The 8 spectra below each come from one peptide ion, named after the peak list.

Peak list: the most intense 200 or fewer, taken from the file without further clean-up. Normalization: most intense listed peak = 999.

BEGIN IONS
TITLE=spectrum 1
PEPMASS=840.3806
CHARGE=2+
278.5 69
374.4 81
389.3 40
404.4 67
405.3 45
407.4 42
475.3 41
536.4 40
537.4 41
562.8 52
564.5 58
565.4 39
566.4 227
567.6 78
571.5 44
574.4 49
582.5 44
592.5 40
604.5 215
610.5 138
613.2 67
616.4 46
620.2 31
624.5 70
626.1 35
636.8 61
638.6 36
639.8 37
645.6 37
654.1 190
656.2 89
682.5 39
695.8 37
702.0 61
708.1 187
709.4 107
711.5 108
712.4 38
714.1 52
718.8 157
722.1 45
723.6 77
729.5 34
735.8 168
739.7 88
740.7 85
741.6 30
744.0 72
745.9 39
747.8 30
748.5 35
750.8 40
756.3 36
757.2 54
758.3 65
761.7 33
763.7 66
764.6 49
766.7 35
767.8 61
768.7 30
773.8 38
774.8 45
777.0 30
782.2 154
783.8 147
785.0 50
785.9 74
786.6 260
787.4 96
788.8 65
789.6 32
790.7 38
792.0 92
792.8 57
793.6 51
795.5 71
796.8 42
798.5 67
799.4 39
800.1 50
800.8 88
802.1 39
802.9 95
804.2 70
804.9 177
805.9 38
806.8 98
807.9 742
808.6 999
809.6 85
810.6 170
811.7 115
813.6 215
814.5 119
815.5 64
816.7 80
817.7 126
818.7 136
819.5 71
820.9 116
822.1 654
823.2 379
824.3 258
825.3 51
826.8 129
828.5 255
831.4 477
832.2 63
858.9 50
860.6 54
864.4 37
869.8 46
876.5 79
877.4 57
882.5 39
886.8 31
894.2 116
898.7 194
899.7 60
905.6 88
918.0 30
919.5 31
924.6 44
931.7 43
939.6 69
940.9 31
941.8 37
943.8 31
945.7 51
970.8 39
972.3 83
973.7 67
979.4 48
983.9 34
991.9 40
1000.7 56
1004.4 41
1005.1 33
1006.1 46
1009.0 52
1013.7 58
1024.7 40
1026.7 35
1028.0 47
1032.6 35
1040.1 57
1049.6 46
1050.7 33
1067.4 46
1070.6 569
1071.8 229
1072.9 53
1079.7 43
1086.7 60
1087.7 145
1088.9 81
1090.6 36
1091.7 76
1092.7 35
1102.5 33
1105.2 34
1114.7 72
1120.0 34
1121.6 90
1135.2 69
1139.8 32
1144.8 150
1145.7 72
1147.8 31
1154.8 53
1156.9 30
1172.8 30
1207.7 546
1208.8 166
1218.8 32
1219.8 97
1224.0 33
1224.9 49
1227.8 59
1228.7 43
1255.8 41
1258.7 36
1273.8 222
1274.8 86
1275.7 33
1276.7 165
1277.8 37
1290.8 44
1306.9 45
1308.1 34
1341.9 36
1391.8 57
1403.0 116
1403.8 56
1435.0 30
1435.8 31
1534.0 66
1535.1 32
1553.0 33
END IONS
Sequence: LMEVHGDYSEDTGVK
Conf.: almost certain, 99%
Calculated mass: 1678.7509 Da
Neutral mass: 1678.747 Da
Marked peaks: b3 = 374.4, y4 = 404.4, a5 = 582.5, b5-H2O = 592.5, y11²⁺ = 604.5, b5 = 610.5, y12²⁺ = 654.1, y13²⁺ = 718.8, parent-H2O²⁺ = 831.4, y8 = 898.7, y8 13C = 899.7, b8 = 945.7, y9 = 1013.7, b9 = 1032.6, y10 = 1070.6, y11 = 1207.7, y11 13C = 1208.8, b11-H2O = 1258.7, b11 = 1276.7, b11 13C = 1277.8, y13 = 1435.8

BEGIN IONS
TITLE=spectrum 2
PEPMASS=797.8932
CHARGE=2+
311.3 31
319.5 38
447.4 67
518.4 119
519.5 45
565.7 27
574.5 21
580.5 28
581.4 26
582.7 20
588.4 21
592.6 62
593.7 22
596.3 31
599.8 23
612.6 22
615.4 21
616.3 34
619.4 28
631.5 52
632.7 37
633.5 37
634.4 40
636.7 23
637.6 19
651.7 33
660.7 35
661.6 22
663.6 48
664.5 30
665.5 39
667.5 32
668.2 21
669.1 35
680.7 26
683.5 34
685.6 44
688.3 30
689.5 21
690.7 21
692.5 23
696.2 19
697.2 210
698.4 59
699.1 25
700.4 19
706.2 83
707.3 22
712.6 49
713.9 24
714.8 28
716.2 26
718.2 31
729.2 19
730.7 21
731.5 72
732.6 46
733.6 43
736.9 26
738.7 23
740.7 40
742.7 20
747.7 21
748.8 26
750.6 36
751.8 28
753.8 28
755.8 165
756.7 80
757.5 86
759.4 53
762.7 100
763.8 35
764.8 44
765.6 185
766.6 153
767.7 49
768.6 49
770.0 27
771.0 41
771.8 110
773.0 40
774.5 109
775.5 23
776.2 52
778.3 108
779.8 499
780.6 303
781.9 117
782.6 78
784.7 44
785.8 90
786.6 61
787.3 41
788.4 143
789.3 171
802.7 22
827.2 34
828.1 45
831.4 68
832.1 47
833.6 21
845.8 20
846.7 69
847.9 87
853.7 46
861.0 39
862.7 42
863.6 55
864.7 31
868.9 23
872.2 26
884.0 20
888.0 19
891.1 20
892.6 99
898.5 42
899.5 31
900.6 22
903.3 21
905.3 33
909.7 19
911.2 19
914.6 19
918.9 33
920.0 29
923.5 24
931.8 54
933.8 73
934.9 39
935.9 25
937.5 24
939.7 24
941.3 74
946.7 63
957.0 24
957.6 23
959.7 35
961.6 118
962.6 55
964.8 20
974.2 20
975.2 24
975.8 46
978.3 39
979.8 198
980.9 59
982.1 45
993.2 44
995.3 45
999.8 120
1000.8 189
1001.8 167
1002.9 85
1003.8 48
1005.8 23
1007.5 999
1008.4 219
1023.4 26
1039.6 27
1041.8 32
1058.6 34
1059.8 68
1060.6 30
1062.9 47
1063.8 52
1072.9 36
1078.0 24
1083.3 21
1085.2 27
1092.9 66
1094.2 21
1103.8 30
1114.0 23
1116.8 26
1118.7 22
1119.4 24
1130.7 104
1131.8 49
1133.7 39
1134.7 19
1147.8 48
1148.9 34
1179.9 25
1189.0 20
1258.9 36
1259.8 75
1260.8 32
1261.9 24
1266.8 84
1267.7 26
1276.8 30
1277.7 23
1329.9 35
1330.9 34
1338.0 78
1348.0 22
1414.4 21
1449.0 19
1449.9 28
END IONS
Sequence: EQASSLSNM(ox)IAQATK
Conf.: almost certain, 99%
Calculated mass: 1593.7668 Da
Neutral mass: 1593.772 Da
Marked peaks: b3-H2O = 311.3, y3 = 319.5, y4 = 447.4, y5 = 518.4, y5 13C = 519.5, y6 = 631.5, y7 = 778.3, parent-H2O²⁺ = 789.3, y8 = 892.6, y9-H2O = 961.6, y9 = 979.8, y9 13C = 980.9, b11-H2O = 1130.7, b11-H2O 13C = 1131.8, y12 = 1266.8, y12 13C = 1267.7

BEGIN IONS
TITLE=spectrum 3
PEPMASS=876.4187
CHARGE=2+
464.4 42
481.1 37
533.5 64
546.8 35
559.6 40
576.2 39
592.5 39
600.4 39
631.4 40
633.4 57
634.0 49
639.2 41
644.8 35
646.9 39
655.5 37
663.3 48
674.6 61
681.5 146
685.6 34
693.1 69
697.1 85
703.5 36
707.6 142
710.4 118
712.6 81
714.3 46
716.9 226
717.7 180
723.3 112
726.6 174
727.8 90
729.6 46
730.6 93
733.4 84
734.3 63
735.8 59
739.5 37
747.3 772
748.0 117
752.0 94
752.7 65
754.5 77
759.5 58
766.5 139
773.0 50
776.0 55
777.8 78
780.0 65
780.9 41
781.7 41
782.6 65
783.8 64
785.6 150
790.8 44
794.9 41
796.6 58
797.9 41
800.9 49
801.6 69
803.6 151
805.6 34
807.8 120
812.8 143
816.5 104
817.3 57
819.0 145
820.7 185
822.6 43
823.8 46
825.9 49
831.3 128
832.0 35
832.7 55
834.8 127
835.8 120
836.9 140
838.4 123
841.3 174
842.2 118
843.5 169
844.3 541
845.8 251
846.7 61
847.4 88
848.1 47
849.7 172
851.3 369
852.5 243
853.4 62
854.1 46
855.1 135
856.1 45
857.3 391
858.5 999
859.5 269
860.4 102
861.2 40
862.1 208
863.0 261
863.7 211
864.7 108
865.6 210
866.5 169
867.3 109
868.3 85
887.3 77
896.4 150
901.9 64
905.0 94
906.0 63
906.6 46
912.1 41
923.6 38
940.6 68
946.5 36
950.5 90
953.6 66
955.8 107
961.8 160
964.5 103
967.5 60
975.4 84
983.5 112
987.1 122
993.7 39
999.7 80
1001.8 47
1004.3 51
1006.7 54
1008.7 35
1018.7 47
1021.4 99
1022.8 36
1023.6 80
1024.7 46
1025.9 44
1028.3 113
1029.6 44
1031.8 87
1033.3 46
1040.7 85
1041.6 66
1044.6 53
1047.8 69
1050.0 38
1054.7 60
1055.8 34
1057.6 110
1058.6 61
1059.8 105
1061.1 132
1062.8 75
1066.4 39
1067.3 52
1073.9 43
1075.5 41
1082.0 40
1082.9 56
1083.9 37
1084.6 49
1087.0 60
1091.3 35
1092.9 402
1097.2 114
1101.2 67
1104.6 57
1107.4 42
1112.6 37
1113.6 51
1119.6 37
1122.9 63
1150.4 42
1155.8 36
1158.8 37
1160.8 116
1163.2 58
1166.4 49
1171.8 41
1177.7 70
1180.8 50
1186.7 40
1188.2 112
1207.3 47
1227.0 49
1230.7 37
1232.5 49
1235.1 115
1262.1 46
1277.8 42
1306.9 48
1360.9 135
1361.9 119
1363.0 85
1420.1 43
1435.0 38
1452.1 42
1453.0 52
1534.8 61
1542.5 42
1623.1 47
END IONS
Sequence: WNYKDEADVAQVDAK
Conf.: highly likely, 90%
Calculated mass: 1750.8162 Da
Neutral mass: 1750.823 Da
Marked peaks: y6 = 631.4, y13²⁺ = 726.6, y7 = 730.6, b13 = 1534.8

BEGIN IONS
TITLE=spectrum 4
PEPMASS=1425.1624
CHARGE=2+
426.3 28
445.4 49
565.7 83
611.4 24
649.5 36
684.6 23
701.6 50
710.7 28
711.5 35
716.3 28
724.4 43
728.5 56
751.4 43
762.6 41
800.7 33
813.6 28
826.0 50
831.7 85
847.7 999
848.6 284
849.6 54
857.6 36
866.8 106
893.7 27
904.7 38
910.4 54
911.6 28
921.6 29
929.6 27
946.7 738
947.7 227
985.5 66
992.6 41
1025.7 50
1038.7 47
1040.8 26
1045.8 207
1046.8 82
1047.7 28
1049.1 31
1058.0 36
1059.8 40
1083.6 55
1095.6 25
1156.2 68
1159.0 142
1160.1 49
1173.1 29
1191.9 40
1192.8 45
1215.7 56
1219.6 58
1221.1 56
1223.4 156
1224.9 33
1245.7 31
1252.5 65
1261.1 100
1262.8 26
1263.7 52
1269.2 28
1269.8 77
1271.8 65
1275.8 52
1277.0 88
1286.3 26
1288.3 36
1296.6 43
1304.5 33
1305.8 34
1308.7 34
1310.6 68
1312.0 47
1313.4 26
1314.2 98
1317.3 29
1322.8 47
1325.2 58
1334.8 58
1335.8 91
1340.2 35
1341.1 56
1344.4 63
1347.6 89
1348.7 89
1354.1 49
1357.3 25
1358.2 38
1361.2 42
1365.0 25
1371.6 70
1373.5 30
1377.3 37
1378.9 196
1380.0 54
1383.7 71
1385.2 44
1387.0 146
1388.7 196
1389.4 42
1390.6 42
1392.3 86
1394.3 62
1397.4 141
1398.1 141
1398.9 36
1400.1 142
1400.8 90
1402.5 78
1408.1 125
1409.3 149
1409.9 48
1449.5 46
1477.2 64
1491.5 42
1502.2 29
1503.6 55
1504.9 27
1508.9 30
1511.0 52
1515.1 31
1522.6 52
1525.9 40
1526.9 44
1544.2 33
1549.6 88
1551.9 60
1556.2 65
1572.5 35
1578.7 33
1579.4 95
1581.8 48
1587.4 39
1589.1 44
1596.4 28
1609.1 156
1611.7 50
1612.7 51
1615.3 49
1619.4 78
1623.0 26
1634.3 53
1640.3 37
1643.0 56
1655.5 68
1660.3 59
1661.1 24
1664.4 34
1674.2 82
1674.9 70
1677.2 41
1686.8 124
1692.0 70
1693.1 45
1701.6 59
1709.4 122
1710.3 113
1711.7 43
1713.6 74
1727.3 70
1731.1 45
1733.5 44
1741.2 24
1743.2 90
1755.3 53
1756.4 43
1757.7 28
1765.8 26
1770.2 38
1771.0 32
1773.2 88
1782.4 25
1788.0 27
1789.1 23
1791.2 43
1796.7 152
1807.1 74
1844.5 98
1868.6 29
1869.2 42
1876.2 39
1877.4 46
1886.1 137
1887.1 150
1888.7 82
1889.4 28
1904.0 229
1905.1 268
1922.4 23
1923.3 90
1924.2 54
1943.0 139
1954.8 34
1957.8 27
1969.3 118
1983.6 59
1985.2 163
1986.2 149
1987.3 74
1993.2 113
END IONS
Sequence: ENGEQAVEADM(ox)DEGSLLVVPANYPSAK
Conf.: highly likely, 90%
Calculated mass: 2848.3073 Da
Neutral mass: 2848.310 Da
Marked peaks: b6-H2O = 611.4, b7-NH3 = 711.5, b7 = 728.5, y8 = 847.7, y8 13C = 848.6, b8 = 857.6, y9 = 946.7, y9 13C = 947.7, y10 = 1045.8, y10 13C = 1046.8, y11 = 1159.0, y11 13C = 1160.1, b15 = 1578.7, b16-NH3 = 1674.9, y17 = 1807.1, b18 = 1904.0, y19 = 1993.2

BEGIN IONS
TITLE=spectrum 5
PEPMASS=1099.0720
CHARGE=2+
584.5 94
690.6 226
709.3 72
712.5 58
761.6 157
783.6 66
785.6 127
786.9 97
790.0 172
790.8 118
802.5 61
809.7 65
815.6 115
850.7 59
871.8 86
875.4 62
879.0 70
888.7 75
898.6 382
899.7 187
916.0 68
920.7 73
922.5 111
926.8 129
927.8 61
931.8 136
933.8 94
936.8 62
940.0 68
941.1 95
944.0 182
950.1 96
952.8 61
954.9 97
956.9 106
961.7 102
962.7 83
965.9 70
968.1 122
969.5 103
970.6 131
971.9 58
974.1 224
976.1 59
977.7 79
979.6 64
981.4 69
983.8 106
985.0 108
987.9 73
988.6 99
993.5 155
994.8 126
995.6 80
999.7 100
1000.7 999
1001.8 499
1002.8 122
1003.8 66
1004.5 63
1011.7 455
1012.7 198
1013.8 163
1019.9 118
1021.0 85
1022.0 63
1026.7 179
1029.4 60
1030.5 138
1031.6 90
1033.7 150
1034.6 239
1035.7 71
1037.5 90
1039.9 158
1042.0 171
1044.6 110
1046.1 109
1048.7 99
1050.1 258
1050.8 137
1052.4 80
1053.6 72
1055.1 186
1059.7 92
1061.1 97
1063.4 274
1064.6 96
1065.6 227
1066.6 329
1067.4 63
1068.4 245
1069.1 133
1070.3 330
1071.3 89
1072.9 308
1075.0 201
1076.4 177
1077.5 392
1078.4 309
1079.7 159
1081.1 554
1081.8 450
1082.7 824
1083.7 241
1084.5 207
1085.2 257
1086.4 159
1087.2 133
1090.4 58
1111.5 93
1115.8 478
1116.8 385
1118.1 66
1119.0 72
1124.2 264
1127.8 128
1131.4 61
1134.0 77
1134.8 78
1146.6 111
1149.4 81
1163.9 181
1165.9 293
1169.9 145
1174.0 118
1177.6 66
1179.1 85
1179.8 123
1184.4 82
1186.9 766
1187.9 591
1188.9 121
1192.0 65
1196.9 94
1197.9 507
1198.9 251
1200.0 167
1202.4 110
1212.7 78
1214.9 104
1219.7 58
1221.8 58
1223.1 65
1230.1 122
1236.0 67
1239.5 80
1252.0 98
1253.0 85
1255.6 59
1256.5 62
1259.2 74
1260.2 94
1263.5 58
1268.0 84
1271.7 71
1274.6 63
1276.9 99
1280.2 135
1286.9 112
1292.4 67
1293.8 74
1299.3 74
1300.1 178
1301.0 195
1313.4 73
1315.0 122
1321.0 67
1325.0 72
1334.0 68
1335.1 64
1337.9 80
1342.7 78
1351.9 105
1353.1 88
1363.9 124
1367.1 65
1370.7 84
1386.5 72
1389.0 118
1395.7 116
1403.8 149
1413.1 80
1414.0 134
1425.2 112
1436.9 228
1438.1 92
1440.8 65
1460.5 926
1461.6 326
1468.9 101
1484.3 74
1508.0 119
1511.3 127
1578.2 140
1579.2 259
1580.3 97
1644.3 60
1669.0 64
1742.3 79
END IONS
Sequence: ALIDAADDLLADPAAASSDLLR
Conf.: highly likely, 90%
Calculated mass: 2196.1274 Da
Neutral mass: 2196.129 Da
Marked peaks: y6 = 690.6, y7 = 761.6, b8 = 785.6, y8-NH3 = 815.6, b9 = 898.6, b9 13C = 899.7, y10 = 1000.7, y10 13C = 1001.8, b10 = 1011.7, b10 13C = 1012.7, b11 = 1082.7, b11 13C = 1083.7, y11 = 1115.8, y11 13C = 1116.8, y12 = 1186.9, y12 13C = 1187.9, b12 = 1197.9, b12 13C = 1198.9, b15 = 1436.9, b16 = 1508.0

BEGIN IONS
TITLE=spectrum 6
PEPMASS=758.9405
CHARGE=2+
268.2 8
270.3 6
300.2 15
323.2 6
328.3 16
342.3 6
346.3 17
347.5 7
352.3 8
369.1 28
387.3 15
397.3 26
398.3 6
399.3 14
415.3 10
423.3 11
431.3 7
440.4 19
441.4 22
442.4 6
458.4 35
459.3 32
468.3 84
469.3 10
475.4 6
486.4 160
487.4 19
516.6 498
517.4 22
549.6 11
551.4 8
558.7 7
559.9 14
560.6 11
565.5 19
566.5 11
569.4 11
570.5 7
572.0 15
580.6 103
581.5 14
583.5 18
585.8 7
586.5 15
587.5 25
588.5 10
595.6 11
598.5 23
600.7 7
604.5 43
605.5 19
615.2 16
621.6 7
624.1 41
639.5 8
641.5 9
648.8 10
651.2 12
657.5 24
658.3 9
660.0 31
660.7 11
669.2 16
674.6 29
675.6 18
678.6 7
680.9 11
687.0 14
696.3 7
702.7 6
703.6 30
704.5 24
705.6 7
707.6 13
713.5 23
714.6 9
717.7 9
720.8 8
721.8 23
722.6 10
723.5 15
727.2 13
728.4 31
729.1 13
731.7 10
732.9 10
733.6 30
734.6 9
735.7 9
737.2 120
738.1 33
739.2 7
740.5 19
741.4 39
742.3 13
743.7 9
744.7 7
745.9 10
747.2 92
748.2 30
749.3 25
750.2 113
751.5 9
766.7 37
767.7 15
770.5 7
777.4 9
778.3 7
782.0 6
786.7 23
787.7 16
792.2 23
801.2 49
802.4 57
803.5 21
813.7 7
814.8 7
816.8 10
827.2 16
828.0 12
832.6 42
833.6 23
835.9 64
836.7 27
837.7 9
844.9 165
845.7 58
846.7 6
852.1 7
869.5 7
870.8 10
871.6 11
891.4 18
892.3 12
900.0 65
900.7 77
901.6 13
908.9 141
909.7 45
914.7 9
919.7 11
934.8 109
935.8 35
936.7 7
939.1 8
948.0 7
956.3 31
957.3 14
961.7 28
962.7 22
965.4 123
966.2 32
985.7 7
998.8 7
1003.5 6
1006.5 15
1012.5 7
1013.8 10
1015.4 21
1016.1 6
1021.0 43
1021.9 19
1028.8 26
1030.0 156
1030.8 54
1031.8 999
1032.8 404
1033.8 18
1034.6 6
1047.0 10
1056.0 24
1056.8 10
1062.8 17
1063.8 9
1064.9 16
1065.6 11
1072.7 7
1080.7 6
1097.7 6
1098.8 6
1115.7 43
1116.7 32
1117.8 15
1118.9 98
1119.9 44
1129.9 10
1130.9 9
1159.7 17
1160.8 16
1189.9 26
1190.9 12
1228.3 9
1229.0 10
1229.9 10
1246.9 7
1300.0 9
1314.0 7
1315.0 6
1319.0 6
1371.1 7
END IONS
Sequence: VVEASPPAPAPIVAAK
Conf.: almost certain, 99%
Calculated mass: 1515.8661 Da
Neutral mass: 1515.866 Da
Marked peaks: a5 = 458.4, b5-H2O = 468.3, b5-H2O 13C = 469.3, b5 = 486.4, b5 13C = 487.4, y11²⁺ = 516.6, y6-H2O = 580.6, y6-H2O 13C = 581.5, y6 = 598.5, b8-H2O = 733.6, b8-H2O 13C = 734.6, parent-H2O²⁺ = 750.2, y8 = 766.7, y8 13C = 767.7, y10 = 934.8, y10 13C = 935.8, y11 = 1031.8, y11 13C = 1032.8, y12 = 1118.9, y12 13C = 1119.9, y13 = 1189.9, y13 13C = 1190.9

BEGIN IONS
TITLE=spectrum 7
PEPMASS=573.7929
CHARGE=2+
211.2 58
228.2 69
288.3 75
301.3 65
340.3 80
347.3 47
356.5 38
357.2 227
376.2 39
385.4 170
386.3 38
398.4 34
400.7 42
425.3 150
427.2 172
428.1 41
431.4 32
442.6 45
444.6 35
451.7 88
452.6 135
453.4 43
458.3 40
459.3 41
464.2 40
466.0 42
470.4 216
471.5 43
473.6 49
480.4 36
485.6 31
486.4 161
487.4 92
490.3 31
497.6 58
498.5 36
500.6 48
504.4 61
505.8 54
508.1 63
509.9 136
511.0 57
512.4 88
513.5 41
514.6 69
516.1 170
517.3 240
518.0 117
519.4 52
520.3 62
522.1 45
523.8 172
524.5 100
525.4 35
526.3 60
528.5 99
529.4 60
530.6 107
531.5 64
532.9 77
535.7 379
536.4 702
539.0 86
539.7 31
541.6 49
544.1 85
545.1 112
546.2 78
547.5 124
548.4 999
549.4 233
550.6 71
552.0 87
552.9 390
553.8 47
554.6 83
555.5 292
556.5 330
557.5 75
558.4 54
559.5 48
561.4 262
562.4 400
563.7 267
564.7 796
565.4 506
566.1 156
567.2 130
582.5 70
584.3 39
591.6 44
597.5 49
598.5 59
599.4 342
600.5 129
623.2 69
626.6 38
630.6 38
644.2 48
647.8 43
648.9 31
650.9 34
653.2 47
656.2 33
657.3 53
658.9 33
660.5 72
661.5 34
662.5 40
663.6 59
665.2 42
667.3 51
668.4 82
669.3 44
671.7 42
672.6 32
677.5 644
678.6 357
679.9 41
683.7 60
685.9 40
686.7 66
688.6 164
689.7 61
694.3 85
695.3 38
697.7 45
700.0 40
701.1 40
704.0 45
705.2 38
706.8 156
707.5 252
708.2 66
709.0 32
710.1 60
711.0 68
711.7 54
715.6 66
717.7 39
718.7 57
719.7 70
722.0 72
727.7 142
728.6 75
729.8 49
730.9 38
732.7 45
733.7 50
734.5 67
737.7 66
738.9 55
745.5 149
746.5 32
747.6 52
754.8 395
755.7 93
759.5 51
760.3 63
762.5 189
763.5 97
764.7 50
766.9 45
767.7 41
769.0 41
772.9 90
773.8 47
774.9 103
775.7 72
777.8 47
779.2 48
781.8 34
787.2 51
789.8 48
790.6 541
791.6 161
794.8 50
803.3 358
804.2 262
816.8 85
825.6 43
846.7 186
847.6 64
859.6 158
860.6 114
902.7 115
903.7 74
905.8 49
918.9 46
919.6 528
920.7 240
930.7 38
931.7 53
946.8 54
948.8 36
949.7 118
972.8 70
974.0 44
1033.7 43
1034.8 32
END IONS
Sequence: INELEPEFR
Conf.: almost certain, 99%
Calculated mass: 1145.5717 Da
Neutral mass: 1145.571 Da
Marked peaks: b2 = 228.2, b3-NH3 = 340.3, b3 = 357.2, b4 = 470.4, b4 13C = 471.5, y4 = 548.4, y4 13C = 549.4, parent-H2O²⁺ = 564.7, b5 = 599.4, b5 13C = 600.5, y5 = 677.5, y5 13C = 678.6, y6 = 790.6, y6 13C = 791.6, y7 = 919.6, y7 13C = 920.7

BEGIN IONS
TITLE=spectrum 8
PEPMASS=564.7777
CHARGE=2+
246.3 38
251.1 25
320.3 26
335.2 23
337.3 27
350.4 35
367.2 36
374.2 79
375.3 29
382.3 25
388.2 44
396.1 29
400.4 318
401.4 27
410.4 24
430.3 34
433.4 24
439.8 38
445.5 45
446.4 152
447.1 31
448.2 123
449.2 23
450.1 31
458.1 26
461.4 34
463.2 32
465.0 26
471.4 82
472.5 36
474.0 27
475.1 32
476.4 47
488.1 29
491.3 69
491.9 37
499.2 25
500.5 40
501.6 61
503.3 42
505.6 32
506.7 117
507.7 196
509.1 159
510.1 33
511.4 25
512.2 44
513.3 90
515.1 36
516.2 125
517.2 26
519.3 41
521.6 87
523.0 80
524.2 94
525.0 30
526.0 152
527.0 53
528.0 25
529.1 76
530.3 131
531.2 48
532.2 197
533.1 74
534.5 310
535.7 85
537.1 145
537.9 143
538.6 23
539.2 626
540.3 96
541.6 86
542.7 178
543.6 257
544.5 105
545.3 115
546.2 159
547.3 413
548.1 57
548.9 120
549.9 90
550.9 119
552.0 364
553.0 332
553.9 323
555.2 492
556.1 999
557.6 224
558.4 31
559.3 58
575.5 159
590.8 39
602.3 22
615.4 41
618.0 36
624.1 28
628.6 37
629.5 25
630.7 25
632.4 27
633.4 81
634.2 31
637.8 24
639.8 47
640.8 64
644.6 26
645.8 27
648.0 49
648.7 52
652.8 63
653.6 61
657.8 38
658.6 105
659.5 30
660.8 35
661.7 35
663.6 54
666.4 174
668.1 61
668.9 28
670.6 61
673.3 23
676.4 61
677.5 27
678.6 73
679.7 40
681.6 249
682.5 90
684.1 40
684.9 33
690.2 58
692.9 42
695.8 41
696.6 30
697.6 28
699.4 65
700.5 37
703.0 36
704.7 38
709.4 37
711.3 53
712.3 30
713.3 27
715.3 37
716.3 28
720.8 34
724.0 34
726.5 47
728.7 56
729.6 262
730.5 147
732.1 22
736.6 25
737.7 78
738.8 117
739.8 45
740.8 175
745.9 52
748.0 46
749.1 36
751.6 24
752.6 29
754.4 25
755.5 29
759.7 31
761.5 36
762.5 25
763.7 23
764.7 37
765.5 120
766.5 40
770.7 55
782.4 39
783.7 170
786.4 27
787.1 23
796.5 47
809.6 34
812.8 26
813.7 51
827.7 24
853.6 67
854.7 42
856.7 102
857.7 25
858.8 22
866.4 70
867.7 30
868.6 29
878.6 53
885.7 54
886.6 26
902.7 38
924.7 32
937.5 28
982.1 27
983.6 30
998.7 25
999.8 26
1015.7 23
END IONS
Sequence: GM(ox)DQPLAPQR
Conf.: highly likely, 90%
Calculated mass: 1127.5393 Da
Neutral mass: 1127.541 Da
Marked peaks: b3 = 320.3, y3 = 400.4, y3 13C = 401.4, b4 = 448.2, b4 13C = 449.2, y4 = 471.4, b5 = 545.3, parent-H2O²⁺ = 556.1, b6 = 658.6, b6 13C = 659.5, y6 = 681.6, y6 13C = 682.5, b7 = 729.6, b7 13C = 730.5

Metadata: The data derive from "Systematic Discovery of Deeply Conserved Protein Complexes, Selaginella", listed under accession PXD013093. The material is from Selaginella moellendorffii. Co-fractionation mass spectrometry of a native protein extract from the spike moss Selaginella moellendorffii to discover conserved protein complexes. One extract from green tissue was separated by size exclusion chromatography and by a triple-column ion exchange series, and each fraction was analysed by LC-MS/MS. Digested with trypsin. Spectra from Orbitrap Fusion Lumos. Fragment tolerance: 0.5 m/z.